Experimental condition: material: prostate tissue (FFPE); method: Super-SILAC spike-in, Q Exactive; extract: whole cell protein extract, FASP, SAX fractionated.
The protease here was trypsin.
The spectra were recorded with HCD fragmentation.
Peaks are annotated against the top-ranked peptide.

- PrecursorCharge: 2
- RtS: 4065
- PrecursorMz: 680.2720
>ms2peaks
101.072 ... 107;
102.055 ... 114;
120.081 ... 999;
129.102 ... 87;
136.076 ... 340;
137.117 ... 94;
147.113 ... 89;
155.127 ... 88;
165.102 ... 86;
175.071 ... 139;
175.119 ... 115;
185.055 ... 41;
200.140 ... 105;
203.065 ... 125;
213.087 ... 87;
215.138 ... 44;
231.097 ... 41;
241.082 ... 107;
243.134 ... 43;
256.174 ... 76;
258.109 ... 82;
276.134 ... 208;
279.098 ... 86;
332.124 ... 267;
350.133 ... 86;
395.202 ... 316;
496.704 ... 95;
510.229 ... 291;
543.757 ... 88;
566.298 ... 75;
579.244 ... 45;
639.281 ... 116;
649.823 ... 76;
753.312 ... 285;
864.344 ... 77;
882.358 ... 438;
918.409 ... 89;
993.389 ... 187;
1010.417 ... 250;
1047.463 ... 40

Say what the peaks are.
y1+ = 175.119; y3+ = 395.202; y4+ = 510.229; y6+ = 753.312; y7+ = 882.358; y8+ = 1010.417; y9++ = 579.244; b2+ = 203.065; b3+ = 350.133; y7-H2O+ = 864.344; y8-NH3+ = 993.389; y8-H2O++ = 496.704; b2-H2O+ = 185.055; b3-H2O+ = 332.124; a2+ = 175.071; QE internal = 258.109; FQ internal = 276.134; immonium Q = 101.072; immonium E = 102.055; immonium F = 120.081; immonium Y = 136.076

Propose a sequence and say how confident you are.
DSFQENEDGYR (prob. 0.90)

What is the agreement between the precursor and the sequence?
Against the calculated m/z of 680.2760, the error is -5.9 ppm.

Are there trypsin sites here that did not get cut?
Missed sites: 0.

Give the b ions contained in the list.
b2 and b3.

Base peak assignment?
m/z 120.081 is due to immonium F, that is, the immonium ion of phenylalanine.